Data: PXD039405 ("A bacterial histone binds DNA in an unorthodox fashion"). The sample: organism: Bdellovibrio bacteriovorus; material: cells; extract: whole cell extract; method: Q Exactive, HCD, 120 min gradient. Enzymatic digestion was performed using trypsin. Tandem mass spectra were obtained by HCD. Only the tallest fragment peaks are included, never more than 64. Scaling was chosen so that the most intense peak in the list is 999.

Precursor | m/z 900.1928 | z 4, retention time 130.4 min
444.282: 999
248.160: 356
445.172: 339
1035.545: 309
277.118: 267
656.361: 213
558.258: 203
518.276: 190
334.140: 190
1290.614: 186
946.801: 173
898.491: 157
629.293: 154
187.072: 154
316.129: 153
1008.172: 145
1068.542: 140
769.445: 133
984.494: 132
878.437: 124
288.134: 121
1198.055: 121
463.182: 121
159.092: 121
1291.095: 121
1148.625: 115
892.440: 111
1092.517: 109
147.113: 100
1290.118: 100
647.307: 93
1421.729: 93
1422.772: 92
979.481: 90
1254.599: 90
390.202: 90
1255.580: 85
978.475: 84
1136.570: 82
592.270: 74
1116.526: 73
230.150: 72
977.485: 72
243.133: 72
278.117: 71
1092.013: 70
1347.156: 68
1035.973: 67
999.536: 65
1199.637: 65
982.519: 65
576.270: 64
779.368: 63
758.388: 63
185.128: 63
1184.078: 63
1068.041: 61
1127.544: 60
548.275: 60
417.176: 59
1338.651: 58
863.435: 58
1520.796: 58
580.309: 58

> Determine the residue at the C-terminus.
The residue is lysine (K).

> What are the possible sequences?
EGFELALYSTSQHGDGSLANVSWLHELPDPVTK
Chance of being right: 99%
Other contenders: none close

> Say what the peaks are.
147.113: y1 +K
248.160: y2 +T
444.282: y4 +PV
656.361: y6 +PD
769.445: y7 +L
898.491: y8 +E
1035.545: y9 +H
518.276: y9^2+
1148.625: y10 +L
1421.729: y12 +SW
1520.796: y13 +V
1068.041: y20^2+
1136.570: y21^2+ +H
863.435: y24^3+ +TSQ
892.440: y25^3+ +S
946.801: y26^3+ +Y
984.494: y27^3+ +L
1008.172: y28^3+ +A
187.072: b2 +EG
334.140: b3 +F
463.182: b4 +E
576.270: b5 +L
647.307: b6 +A
230.150: y2-18
316.129: b3-18
445.172: b4-18
558.258: b5-18
629.293: b6-18
548.275: a5
185.128: LA internal
243.133: EL internal
277.118: FE internal
390.202: FEL internal
159.092: imm. W
1068.542: y20^2+ M+1